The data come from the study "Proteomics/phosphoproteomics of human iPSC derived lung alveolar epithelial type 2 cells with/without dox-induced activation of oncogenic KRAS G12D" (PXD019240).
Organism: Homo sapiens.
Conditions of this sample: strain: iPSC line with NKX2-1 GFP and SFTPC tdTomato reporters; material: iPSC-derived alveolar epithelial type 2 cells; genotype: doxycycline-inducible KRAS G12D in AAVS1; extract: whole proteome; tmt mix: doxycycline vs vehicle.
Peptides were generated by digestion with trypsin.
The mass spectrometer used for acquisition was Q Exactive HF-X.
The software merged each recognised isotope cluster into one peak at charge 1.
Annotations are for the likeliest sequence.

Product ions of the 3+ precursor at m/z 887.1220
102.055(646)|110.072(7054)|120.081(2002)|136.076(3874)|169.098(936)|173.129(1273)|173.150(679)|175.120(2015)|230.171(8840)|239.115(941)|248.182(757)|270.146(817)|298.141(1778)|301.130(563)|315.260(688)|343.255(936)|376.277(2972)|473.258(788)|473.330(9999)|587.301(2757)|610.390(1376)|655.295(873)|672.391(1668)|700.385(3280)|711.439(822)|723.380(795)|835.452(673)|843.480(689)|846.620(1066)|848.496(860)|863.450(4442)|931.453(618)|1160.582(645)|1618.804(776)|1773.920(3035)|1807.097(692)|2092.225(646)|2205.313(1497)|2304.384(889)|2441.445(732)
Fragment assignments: 376.277 = y1 | 473.330 = y2 | 610.390 = y3 | 711.439 = y4 | 848.496 = y5 | 473.258 = b3 | 587.301 = b4 | 700.385 = b5 | 863.450 = b6 | 1160.582 = b9 | 672.391 = a5 | 835.452 = a6 | 169.098 = int. PA | 239.115 = int. HT | 298.141 = int. PAE | 655.295 = int. PAELED | 102.055 = imm E | 110.072 = imm H | 120.081 = imm F | 136.076 = imm Y | 230.171 = cleaved tag
Possible identities:
#1 (+229.16)-GGENIYPAELEDFFHTHPK(+229.16): 99%
PTMs: a TMT 6/10/11-plex tag on the N-terminus and a TMT 6/10/11-plex tag on K19
Elemental formula: C117[13C]8H181N27[15N]2O35
Monoisotopic mass: 2658.3484 Da
Precursor mass error: -1.6 ppm
Matched intensity: 75%
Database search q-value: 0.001
Source protein: Medium-chain acyl-CoA ligase ACSF2, mitochondrial (ACSF2, Q96CM8)
Protein's organism: Homo sapiens
Neutral mass: 2658.344 Da
Residues the ladder does not order: G1-E3, P7-E9, L10-F14